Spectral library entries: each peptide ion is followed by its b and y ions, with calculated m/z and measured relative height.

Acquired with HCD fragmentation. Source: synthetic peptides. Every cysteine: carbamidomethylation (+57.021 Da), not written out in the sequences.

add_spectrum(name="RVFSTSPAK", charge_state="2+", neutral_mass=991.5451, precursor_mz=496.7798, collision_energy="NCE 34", mz_array=[147.113,218.150,315.203,402.235,403.245,591.325,678.357,846.447], intensity_array=[100,19,30,6,10,11,69,40], ion=["y1","y2","y3","y4","b3","b5","b6","b8"])

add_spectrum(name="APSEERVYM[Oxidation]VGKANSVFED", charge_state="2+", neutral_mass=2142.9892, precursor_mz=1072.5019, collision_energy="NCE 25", mz_array=[410.156,717.856,769.384,774.877,818.393,867.928,880.420,932.447,941.462,966.453,988.457,1005.983,1065.521,1079.483,1178.551,1363.667,1434.705], intensity_array=[12,12,19,25,20,65,15,35,47,41,19,100,13,30,49,37,16], ion=["y3","b13(2+)","b7","b14(2+)","b15(2+)","b16(2+)","y15(2+)","b8","b17(2+)","y9","y17(2+)","b18(2+)","y10","b9","b10","b12","b13"])

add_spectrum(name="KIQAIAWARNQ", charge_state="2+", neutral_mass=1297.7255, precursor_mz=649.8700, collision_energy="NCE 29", mz_array=[147.076,242.186,261.119,370.245,488.258,585.823,674.337,745.374,858.458,929.495,1057.554,1170.638], intensity_array=[100,9,5,6,6,3,11,23,10,12,26,8], ion=["y1","b2","y2","b3","y4","y10(2+)","y5","y6","y7","y8","y9","y10"])

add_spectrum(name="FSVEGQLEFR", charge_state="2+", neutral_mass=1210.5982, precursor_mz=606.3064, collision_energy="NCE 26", mz_array=[175.119,235.108,322.187,334.176,439.722,451.230,463.219,489.256,520.240,532.772,564.314,648.299,692.373,749.394,761.383,878.437,890.425,977.505,1064.537], intensity_array=[5,32,18,5,3,13,13,25,2,5,19,2,12,96,2,100,2,48,24], ion=["y1","b2","y2","b3","y7(2+)","y3","b4","y8(2+)","b5","y9(2+)","y4","b6","y5","y6","b7","y7","b8","y8","y9"])

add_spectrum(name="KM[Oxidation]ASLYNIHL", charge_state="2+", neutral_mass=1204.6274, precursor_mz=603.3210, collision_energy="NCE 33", mz_array=[132.102,269.161,276.138,347.175,355.681,382.245,412.702,434.207,496.288,537.774,539.273,547.291,659.351,710.354,772.435,824.397,859.467,930.504,937.481,1077.540], intensity_array=[2,100,8,4,1,11,1,1,12,8,1,13,13,10,7,26,11,30,32,11], ion=["y1","y2","b2","b3","b6(2+)","y3","b7(2+)","b4","y4","b9(2+)","y9(2+)","b5","y5","b6","y6","b7","y7","y8","b8","y9"])

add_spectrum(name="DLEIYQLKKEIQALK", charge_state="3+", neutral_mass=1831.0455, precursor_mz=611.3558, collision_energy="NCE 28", mz_array=[147.113,229.118,260.197,331.234,358.161,415.261,459.293,471.245,479.308,535.850,572.377,599.880,630.845,634.308,681.411,701.419,737.953,786.935,802.475,829.514,843.477,875.451,957.609,1070.693], intensity_array=[2,23,1,2,15,1,1,3,2,2,1,4,1,1,34,3,46,1,100,3,1,1,1,1], ion=["y1","b2","y2","y3","b3","y7(2+)","y4","b4","y8(2+)","y9(2+)","y5","y10(2+)","b10(2+)","b5","y11(2+)","y6","y12(2+)","b13(2+)","y13(2+)","y7","b14(2+)","b7","y8","y9"])

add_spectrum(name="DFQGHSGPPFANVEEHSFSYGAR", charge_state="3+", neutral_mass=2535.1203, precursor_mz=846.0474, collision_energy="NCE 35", mz_array=[175.119,246.156,263.103,303.178,391.161,413.678,448.183,462.204,462.720,466.241,535.738,553.273,571.257,585.242,591.762,628.278,641.297,672.274,677.812,698.318,700.341,729.295,733.837,787.373,826.348,855.897,904.424,924.432,932.934,976.450,1053.475,1141.506,1182.517,1255.549,1281.586,1395.629,1466.666], intensity_array=[100,7,12,12,5,28,5,24,37,13,7,21,10,21,6,10,7,23,15,6,46,25,20,88,10,17,50,61,8,10,32,9,40,12,7,10,16], ion=["y1","y2","b2","y3","b3","b8(2+)","b4","b9(2+)","y8(2+)","y4","b10(2+)","y5","b11(2+)","b5","y10(2+)","b12(2+)","y11(2+)","b6","b13(2+)","y12(2+)","y6","b7","y13(2+)","y7","b8","y15(2+)","y16(2+)","y8","y17(2+)","y18(2+)","y9","b11","y10","b12","y11","y12","y13"])

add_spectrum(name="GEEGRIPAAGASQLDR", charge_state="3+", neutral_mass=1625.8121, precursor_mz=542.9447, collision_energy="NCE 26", mz_array=[175.119,187.071,265.122,266.148,290.146,309.664,316.114,345.182,370.190,373.693,403.230,405.709,409.212,441.227,469.738,493.257,505.257,529.237,531.289,548.773,612.802,618.321,627.849,642.321,656.360,669.344,689.358,720.881,746.379,810.410,817.416,881.448,888.453,938.469,985.506,1009.506], intensity_array=[9,29,3,3,9,15,2,6,10,6,28,15,10,24,30,16,22,4,27,6,3,77,2,22,38,3,23,100,61,30,29,26,11,22,4,10], ion=["y1","b2","b5(2+)","y4(2+)","y2","y5(2+)","b3","y6(2+)","b7(2+)","y7(2+)","y3","b8(2+)","y8(2+)","b9(2+)","b10(2+)","y10(2+)","b11(2+)","b5","y4","b12(2+)","b13(2+)","y5","y12(2+)","b6","y13(2+)","b14(2+)","y6","y14(2+)","y7","b8","y8","b9","y9","b10","y10","b11"])

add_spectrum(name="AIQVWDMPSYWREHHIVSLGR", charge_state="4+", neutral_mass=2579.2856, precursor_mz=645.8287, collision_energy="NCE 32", mz_array=[175.119,185.128,232.140,261.161,313.187,391.238,412.255,432.257,459.767,531.325,579.638,623.318,644.409,661.660,695.379,723.686,756.709,776.910,781.468,820.426,868.953,918.527,934.473,991.986,1047.569,1085.026], intensity_array=[9,18,2,5,32,12,5,6,2,24,32,18,15,11,9,23,9,6,5,19,100,2,31,33,2,20], ion=["y1","b2","y2","y7(3+)","b3","y7(2+)","b4","y4","y8(2+)","y5","y14(3+)","y15(3+)","y6","y16(3+)","y11(2+)","y17(3+)","y18(3+)","y12(2+)","y7","y13(2+)","y14(2+)","y8","y15(2+)","y16(2+)","y9","y17(2+)"])

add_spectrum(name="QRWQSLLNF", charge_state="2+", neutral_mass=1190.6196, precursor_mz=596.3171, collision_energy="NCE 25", mz_array=[166.086,280.129,285.167,343.672,393.213,400.214,456.756,513.778,599.305,686.337,799.421,912.505,1026.548], intensity_array=[23,51,3,5,10,9,13,19,15,11,54,100,17], ion=["y1","y2","b2","b5(2+)","y3","b6(2+)","b7(2+)","b8(2+)","b4","b5","b6","b7","b8"])